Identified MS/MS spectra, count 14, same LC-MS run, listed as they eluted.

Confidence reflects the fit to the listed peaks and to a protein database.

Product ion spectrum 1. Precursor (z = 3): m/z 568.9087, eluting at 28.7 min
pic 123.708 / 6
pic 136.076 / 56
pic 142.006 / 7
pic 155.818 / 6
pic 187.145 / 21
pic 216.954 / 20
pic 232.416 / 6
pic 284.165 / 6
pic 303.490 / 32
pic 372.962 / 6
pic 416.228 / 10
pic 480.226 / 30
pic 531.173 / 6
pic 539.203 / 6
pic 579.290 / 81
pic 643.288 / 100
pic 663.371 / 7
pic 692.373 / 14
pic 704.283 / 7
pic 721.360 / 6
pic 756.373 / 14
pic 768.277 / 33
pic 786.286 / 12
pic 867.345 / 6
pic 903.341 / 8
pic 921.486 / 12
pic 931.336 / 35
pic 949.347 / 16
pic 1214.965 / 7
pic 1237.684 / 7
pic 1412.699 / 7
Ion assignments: y4 at 480.226, y5 at 643.288, y6 at 756.373, b7 at 786.286, b8 at 949.347, y4-64 at 416.228, y5-64 at 579.290, y6-64 at 692.373, b7-18 at 768.277, b8-18 at 931.336, immonium Y at 136.076
Best candidate: EM(ox)NGHSNYIYSM(ox)AR, very likely
Formula: C70H105N21O25S2

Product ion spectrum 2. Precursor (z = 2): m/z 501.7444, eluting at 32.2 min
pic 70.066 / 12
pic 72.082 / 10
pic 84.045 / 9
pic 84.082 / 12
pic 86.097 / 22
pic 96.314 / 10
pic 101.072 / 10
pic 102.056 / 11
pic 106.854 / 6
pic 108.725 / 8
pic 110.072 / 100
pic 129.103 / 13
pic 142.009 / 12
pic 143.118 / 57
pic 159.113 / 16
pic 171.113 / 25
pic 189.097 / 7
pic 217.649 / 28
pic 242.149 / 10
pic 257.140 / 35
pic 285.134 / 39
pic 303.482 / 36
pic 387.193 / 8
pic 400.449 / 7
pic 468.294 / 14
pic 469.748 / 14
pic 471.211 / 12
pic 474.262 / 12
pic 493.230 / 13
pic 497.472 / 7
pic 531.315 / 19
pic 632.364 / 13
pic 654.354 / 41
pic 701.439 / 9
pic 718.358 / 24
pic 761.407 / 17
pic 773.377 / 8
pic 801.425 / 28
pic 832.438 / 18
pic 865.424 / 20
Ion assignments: y6 at 718.358, y7 at 865.424, b2 at 285.134, y4-64 at 468.294, y6-64 at 654.354, y7-64 at 801.425, a2 at 257.140, p-64^2 at 469.748, p-17^2 at 493.230, immonium P at 70.066, immonium L/I at 86.097, immonium H at 110.072
Best candidate: HFADM(ox)LPR, very likely
Formula: C44H67N13O12S

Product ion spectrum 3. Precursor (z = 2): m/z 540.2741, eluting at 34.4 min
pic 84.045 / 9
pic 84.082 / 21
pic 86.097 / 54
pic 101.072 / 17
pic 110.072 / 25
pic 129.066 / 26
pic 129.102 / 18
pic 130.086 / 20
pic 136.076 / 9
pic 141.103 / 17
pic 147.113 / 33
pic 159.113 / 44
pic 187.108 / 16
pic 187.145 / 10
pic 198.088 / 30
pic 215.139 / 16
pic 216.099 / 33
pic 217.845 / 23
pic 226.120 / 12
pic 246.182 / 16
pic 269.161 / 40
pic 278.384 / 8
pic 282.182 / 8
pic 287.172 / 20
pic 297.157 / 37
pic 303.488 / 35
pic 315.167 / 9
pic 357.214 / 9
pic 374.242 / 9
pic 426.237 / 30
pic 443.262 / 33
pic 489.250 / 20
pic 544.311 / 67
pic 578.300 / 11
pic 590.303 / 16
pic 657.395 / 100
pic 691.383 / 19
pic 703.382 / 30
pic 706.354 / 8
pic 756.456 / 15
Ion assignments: y1 at 147.113, b4 at 443.262, b5 at 544.311, y1-18 at 129.102, y1-17 at 130.086, y3-18 at 357.214, b2-18 at 226.120, b4-17 at 426.237, int. DKA at 315.167, immonium E-18 at 84.045, immonium K-17 at 84.082
Best candidate: KDKATC[+58.0055]VEK, very likely

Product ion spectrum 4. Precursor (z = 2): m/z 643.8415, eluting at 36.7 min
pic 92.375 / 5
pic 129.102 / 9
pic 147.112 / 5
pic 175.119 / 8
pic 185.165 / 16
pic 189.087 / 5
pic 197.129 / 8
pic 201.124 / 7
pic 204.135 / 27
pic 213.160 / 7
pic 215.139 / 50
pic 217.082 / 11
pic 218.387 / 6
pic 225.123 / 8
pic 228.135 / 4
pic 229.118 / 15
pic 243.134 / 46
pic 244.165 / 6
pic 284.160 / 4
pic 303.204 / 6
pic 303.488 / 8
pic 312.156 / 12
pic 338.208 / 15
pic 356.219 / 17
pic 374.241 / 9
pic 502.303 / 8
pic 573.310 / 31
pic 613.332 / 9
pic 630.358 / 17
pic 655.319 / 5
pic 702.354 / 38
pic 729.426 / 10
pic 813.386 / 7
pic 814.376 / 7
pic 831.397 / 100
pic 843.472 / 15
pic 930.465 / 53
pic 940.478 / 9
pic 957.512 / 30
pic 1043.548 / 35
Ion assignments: y1 at 147.112, y2 at 204.135, y3 at 303.204, y4 at 374.241, y5 at 502.303, y6 at 630.358, y7 at 729.426, y8 at 843.472, y9 at 957.512, b2 at 217.082, y1-18 at 129.102, y6-17 at 613.332, y9-17 at 940.478, b3-18 at 312.156, a2 at 189.087, int. AVG at 228.135
Best candidate: DTINNVQQAVGK, near certain
Formula: C53H91N17O20

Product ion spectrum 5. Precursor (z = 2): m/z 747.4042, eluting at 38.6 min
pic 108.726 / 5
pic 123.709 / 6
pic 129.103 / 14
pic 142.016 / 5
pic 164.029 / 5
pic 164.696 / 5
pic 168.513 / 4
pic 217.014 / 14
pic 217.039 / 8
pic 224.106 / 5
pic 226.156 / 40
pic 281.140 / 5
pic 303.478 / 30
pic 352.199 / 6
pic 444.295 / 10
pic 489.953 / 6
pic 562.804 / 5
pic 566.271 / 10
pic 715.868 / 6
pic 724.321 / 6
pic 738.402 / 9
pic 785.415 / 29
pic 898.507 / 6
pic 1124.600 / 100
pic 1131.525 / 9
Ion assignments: y4 at 444.295, y7 at 785.415, y8 at 898.507, y10 at 1124.600, y10^2 at 562.804, b3-18 at 224.106, b4-18 at 352.199, p-18^2 at 738.402, int. PK at 226.156
Best candidate: GSPKPEIPEDGVLR, very likely
Formula: C65H108N18O22

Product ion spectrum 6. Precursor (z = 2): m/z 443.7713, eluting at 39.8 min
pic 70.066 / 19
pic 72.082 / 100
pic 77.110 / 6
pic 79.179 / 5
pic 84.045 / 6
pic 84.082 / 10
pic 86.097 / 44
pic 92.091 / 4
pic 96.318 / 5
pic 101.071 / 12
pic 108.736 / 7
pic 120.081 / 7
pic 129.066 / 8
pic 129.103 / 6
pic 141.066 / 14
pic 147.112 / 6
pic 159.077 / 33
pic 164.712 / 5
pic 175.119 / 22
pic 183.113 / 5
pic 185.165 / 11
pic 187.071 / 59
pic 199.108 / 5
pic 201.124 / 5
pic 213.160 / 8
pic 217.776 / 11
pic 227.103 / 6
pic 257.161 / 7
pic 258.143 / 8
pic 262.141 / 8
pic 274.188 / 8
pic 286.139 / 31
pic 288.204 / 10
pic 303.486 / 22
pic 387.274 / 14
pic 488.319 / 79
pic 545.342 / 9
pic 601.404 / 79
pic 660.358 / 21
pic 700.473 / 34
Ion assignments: y1 at 175.119, y2 at 274.188, y3 at 387.274, y4 at 488.319, y5 at 601.404, y6 at 700.473, b2 at 187.071, b3 at 286.139, y2-17 at 257.161, a2 at 159.077, a3 at 258.143, int. VL-28 at 185.165, int. VL at 213.160, immonium V at 72.082, immonium E-18 at 84.045, immonium L/I at 86.097
Best candidate: GEVLTIVR, near certain
Formula: C39H71N11O12

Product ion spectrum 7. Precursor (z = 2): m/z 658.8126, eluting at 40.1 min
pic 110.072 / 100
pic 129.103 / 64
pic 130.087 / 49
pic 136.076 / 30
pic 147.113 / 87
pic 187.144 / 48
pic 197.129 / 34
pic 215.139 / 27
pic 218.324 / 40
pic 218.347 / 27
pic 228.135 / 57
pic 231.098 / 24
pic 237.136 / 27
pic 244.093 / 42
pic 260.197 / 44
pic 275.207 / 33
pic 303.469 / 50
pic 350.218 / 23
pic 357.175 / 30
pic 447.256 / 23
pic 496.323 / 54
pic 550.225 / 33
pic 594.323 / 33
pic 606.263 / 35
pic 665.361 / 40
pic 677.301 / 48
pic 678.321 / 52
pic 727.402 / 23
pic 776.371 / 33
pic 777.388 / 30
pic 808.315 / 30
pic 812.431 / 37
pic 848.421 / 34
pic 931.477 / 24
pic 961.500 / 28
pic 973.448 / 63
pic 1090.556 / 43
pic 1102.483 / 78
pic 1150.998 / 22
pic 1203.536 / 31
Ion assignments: y1 at 147.113, y2 at 275.207, y4 at 447.256, y5 at 594.323, y6 at 665.361, y7 at 812.431, y8 at 973.448, y9 at 1102.483, y10 at 1203.536, b2 at 215.139, y1-18 at 129.103, y1-17 at 130.087, b2-18 at 197.129, a2 at 187.144
Best candidate: LTEC[+58.0055]FAFGDKK, very likely
Likely interfering peptide: VQELAVGYPEGR [z=2] - b2 at 228.135, b3 at 357.175, y6 at 678.321, y7 at 777.388, y8 at 848.421, y10 at 1090.556

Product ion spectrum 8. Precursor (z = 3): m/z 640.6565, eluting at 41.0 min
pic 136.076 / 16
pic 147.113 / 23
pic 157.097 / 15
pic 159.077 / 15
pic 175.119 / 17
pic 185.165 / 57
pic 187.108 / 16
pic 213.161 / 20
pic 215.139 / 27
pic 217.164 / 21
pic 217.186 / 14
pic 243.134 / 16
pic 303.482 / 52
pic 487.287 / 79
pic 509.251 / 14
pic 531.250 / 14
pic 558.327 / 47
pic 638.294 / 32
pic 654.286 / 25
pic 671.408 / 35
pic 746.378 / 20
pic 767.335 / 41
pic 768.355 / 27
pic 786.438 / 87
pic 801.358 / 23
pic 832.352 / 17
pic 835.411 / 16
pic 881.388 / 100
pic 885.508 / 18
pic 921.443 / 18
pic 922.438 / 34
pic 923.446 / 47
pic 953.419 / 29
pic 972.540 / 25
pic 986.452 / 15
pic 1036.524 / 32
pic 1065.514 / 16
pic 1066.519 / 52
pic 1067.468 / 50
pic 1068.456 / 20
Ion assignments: y1 at 147.113, y5 at 487.287, y6 at 558.327, y7 at 671.408, y8 at 786.438, y9 at 885.508, y10 at 972.540, b2 at 159.077, y4-17^2 at 187.108
Best candidate: SADSAVATSSASVDIAPAATK, very likely
Formula: C79H134N22O33

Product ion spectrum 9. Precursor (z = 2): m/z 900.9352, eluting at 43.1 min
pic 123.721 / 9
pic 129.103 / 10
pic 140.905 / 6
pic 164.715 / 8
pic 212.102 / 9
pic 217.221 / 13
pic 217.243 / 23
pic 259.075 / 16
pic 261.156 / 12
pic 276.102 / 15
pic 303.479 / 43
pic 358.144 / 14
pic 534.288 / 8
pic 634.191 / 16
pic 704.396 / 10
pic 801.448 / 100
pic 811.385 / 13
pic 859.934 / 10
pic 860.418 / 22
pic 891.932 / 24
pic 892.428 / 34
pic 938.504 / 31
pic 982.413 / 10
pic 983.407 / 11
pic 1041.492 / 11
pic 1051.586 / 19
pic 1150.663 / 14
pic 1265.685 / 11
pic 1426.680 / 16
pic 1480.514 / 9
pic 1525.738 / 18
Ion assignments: y2 at 261.156, y5 at 534.288, y7 at 704.396, y8 at 801.448, y9 at 938.504, y10 at 1051.586, y11 at 1150.663, y12 at 1265.685, y13 at 1426.680, y14 at 1525.738, b2 at 276.102, y1-18 at 129.103, b2-64 at 212.102, b2-17 at 259.075, b3-17 at 358.144, b5-17 at 634.191, b8-18 at 982.413, b8-17 at 983.407, p-18^2 at 891.932, p-17^2 at 892.428
Best candidate: QM[+15.9949]VC[+58.0055]DVLHPGLSSVNK, very likely

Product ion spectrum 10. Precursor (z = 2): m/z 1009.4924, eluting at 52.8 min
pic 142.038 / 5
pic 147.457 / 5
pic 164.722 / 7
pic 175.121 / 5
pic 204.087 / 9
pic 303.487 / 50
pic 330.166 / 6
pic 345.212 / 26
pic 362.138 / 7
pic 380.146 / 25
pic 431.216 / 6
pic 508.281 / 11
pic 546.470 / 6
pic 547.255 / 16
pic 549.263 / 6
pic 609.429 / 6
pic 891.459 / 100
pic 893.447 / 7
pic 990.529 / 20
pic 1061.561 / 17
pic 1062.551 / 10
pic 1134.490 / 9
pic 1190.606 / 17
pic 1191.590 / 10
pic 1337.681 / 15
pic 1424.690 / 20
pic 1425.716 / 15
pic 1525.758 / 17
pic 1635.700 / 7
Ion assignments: y3 at 345.212, y4 at 508.281, y9 at 891.459, y10 at 990.529, y11 at 1061.561, y12 at 1190.606, y13 at 1337.681, y14 at 1424.690, y15 at 1525.758, b3 at 380.146, b3-18 at 362.138, int. TDL at 330.166, int. TDLT at 431.216, int. PSGAAY at 547.255
Best candidate: YTDLTSFEAVPSGAAYPTK, near certain
Formula: C92H136N20O31

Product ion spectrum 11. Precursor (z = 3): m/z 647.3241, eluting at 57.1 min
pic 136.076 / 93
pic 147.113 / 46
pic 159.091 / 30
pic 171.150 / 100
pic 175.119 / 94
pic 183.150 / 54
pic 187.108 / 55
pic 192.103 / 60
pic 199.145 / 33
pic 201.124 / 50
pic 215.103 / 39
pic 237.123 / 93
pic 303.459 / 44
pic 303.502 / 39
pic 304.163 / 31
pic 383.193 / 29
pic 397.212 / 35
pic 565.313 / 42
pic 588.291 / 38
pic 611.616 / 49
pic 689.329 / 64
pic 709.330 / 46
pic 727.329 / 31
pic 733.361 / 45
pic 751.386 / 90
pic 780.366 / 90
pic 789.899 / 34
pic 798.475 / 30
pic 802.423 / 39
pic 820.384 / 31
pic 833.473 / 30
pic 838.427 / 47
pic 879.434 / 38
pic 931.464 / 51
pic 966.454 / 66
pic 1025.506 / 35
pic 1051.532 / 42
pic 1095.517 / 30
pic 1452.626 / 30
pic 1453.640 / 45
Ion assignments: y1 at 147.113, y4 at 565.313, y5 at 751.386, y8 at 1051.532, y12^2 at 733.361, y13^2 at 789.899, y14^2 at 838.427, a2 at 237.123, int. PLDG at 383.193, immonium Y at 136.076, immonium W at 159.091
Best candidate: YTPLDGELSNVWFDRK, very likely
Formula: C89H130N22O27

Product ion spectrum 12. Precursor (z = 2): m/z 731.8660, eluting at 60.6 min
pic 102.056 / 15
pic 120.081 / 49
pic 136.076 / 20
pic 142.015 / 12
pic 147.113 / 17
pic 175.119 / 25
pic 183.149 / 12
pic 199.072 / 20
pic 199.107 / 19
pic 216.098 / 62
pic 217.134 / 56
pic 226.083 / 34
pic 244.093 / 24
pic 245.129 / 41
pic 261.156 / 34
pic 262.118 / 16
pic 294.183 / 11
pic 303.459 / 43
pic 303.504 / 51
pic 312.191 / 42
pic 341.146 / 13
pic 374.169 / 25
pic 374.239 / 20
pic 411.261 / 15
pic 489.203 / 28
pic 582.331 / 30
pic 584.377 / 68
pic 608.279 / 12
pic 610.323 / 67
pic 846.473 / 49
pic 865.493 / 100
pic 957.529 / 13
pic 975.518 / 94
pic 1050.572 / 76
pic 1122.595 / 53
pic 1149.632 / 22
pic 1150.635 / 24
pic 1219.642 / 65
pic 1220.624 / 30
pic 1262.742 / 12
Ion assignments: y1 at 147.113, y3 at 261.156, y4 at 374.239, y6 at 584.377, y8 at 846.473, y9 at 975.518, y10 at 1122.595, y11 at 1219.642, y11^2 at 610.323, b2 at 244.093, b3 at 341.146, b2-18 at 226.083, a2 at 216.098, int. PF-28 at 217.134, int. PF at 245.129, int. EPF at 374.169, immonium E at 102.056, immonium F at 120.081
Best candidate: NEPFEDFPLLGGK, near certain
Formula: C68H99N15O21

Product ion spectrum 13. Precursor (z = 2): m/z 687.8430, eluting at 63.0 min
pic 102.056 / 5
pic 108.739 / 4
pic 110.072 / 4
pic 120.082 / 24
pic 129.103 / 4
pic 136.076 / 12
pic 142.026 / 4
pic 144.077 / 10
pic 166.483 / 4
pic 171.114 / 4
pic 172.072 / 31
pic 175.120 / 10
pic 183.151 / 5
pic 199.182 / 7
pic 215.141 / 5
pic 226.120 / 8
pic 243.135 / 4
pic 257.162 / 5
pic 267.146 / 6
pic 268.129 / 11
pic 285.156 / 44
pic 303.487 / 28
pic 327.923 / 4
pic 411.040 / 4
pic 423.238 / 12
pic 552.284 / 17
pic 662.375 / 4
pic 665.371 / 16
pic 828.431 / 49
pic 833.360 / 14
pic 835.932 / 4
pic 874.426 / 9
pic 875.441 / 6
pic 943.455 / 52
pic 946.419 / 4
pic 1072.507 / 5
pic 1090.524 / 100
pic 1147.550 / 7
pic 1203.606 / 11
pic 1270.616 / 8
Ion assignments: y1 at 175.120, y3 at 423.238, y4 at 552.284, y5 at 665.371, y6 at 828.431, y7 at 943.455, y8 at 1090.524, y9 at 1203.606, b2 at 172.072, b3 at 285.156, y8-18 at 1072.507, b3-18 at 267.146, b3-17 at 268.129, a2 at 144.077, a3 at 257.162, int. GL at 171.114, int. LE-28 at 215.141, int. LE at 243.135, immonium E at 102.056, immonium F at 120.082, immonium Y at 136.076
Best candidate: NGLFDYLEFTR, very likely
Formula: C64H91N15O19

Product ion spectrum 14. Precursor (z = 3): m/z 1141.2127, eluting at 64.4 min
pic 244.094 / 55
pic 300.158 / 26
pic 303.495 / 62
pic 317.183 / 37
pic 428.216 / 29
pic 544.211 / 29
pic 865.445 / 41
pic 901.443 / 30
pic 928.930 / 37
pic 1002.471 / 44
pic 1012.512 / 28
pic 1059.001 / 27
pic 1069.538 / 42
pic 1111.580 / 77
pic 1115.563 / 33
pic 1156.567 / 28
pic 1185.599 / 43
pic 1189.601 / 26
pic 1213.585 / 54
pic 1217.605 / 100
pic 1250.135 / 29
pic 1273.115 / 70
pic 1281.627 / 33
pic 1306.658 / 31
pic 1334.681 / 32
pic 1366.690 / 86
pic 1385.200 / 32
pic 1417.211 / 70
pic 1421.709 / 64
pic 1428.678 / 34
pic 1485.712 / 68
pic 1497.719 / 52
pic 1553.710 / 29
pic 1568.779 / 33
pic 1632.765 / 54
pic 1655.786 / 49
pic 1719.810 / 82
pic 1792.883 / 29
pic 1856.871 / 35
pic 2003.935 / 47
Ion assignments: y7 at 865.445, y8 at 1012.512, y9 at 1069.538, y10 at 1156.567, y11 at 1213.585, y14 at 1428.678, y15 at 1485.712, y16 at 1632.765, y17 at 1719.810, y18 at 1856.871, y18^2 at 928.930, y19 at 2003.935, y19^2 at 1002.471, y20^2 at 1059.001, y21^2 at 1115.563, y23^2 at 1217.605, y24^2 at 1281.627, y26^2 at 1366.690, y27^2 at 1417.211, y28^2 at 1497.719, b3 at 300.158, b4 at 428.216, y15-64 at 1421.709, y16-64 at 1568.779, y23-64^2 at 1185.599, y24-17^2 at 1273.115, y26-64^2 at 1334.681, y27-64^2 at 1385.200, int. DQ at 244.094
Best candidate: LADQC[+58.0055]TGLQGFLIFHSFGGGTGSGFTSLLM[+15.9949]ER, very likely

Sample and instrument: Derived from Drosophila melanogaster. Experimental condition: material: cultured cells; medium: Schneider's Drosophila medium; time: 48 h. Proteins were cut into peptides with trypsin. Instrument: Q Exactive HF; fragmentation: HCD.